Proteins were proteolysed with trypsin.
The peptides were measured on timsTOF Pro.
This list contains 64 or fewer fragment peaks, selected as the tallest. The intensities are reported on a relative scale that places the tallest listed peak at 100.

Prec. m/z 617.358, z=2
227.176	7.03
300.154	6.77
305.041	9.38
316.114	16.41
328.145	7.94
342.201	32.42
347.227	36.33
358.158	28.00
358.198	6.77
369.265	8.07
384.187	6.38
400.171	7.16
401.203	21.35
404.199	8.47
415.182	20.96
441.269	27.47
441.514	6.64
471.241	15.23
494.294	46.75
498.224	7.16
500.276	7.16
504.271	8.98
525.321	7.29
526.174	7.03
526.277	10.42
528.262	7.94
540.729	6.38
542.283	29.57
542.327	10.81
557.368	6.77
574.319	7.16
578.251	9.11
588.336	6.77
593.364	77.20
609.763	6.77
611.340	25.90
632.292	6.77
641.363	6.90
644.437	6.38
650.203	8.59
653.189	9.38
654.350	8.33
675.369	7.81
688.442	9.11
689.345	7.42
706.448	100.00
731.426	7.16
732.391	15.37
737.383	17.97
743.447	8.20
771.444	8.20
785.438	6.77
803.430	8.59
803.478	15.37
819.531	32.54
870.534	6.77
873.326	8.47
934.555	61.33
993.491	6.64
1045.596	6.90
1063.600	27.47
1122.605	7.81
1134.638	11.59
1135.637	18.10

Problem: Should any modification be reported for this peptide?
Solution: No, none to report.

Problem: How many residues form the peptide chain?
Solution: 11 residues long.

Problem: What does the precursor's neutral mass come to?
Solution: 1232.701 Da, where the mass equals 2 times (m/z − 1.00728).

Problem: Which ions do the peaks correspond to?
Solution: 347.227 y3; 494.294 y4; 593.364 y5; 706.448 y6; 819.531 y7; 934.555 y8; 1063.600 y9; 1134.638 y10; 300.154 b3; 415.182 b4; 528.262 b5; 688.442 y6-H2O; 1045.596 y9-H2O; 227.176 internal IL; 316.114 internal AED; 342.201 internal DIL; 358.158 internal EDI; 441.269 internal DILV; 471.241 internal EDIL

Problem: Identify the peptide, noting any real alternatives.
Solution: VAEDILVFSLK
Estimated confidence: near certain

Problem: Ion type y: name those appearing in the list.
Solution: y3, y4, y5, y6, y7, y8, y9 and y10.

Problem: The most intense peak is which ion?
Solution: The signal at m/z 706.448 corresponds to y6, namely the last 6 residues (LVFSLK), charge 1+.

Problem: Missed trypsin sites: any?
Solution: Count: 0.

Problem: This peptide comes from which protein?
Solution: Zona pellucida sperm-binding protein 3 (A0A8C1GKN0, Cyprinus carpio), residues 245 to 255; number of other genes with the same peptide: 3.